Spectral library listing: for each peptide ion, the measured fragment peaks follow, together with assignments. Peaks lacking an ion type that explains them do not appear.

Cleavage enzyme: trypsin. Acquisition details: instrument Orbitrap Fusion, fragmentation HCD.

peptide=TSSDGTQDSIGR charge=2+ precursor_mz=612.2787
161.092,46 = a2+; 171.076,15 = b2-H2O+; 175.119,15 = y1+; 189.087,52 = b2+; 232.140,31 = y2+;
432.256,32 = y4+; 509.233,18 = y10-H2O++; 547.283,47 = y5+; 675.341,51 = y6+; 776.386,32 = y7+;
833.411,84 = y8+; 948.437,50 = y9+; 1035.470,100 = y10+
ID confidence: firm

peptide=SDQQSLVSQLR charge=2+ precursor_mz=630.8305
101.071,48 = imm(Q); 158.092,12 = y1-NH3+; 175.071,19 = a2+; 175.119,70 = y1+; 201.123,11 = int. SL;
203.066,30 = b2+; 216.098,19 = int. QS; 244.093,12 = int. DQ; 271.176,24 = y2-NH3+; 288.203,16 = y2+;
313.114,13 = b3-H2O+; 331.124,21 = b3+; 486.265,10 = y4-NH3+; 503.294,85 = y4+; 602.363,72 = y5+;
715.446,47 = y6+; 802.478,100 = y7+; 913.514,11 = y8-NH3+; 930.536,39 = y8+; 1041.567,9 = y9-NH3+
ID confidence: firm

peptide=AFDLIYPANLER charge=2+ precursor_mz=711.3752
304.161,4 = y2+; 332.160,2 = int. YPA; 334.140,100 = b3+; 342.202,6 = int. DLI; 357.178,2 = int. NLE;
376.186,5 = int. FDL; 396.224,9 = int. PANL; 400.219,3 = y3-NH3+; 417.245,3 = y3+; 419.229,8 = a4+;
446.203,3 = int. YPAN; 447.225,7 = b4+; 514.263,7 = y4-NH3+; 525.268,5 = int. PANLE; 531.290,7 = y4+;
602.327,6 = y5+; 681.366,2 = y6-H2O+; 682.352,11 = y6-NH3+; 699.378,61 = y6+; 844.430,4 = y7-H2O+;
845.417,10 = y7-NH3+; 862.441,67 = y7+; 975.527,28 = y8+; 1088.611,9 = y9+; 1203.636,8 = y10+
ID confidence: firm